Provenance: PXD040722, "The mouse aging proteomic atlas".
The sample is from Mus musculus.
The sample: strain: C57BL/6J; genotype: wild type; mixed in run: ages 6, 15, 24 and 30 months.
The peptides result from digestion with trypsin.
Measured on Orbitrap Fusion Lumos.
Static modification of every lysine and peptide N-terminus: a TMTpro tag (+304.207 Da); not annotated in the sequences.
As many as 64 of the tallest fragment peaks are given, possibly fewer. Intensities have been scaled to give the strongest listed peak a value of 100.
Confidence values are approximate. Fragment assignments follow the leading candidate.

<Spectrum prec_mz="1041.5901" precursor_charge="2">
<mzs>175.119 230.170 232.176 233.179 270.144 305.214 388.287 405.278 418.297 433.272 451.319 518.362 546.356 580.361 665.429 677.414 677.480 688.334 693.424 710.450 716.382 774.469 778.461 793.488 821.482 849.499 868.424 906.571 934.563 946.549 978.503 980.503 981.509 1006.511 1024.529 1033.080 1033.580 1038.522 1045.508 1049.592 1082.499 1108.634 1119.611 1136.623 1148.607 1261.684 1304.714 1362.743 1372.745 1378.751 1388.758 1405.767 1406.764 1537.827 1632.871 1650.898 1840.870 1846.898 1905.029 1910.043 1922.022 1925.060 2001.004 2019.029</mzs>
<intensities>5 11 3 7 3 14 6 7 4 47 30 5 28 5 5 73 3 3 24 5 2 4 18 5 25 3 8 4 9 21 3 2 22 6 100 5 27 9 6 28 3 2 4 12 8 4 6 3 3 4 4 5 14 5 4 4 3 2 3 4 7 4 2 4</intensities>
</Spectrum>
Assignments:
| m/z | ion |
|---|---|
| 451.319 | y1 +K |
| 580.361 | y2 +E |
| 677.414 | y3 +P |
| 778.461 | y4 +T |
| 849.499 | y5 +A |
| 946.549 | y6 +P |
| 1033.580 | y7 +S |
| 1148.607 | y8 +D |
| 1261.684 | y9 +L |
| 433.272 | b1 +Q |
| 546.356 | b2 +L |
| 693.424 | b3 +F |
| 821.482 | b4 +Q |
| 934.563 | b5 +L |
| 1049.592 | b6 +D |
| 1136.623 | b7 +S |
| 1304.714 | b9 +PA |
| 1405.767 | b10 +T |
| 1632.871 | y12-NH3 |
| 405.278 | a1 |
| 518.362 | a2 |
| 665.429 | a3 |
| 793.488 | a4 |
| 906.571 | a5 |
| 1108.634 | a7 |
| 1033.080 | precursor-NH3++ |
| 270.144 | PAT internal |
| 305.214 | intact tag |
Match: QLFQLDSPATPEK
Conf.: 0.99
Explained intensity: 61%; Backbone bonds with an ion: 12 of 12; Protein match: Xanthine dehydrogenase/oxidase (Xdh, Q00519); Position in protein: 1295-1307; Taxon: Mus musculus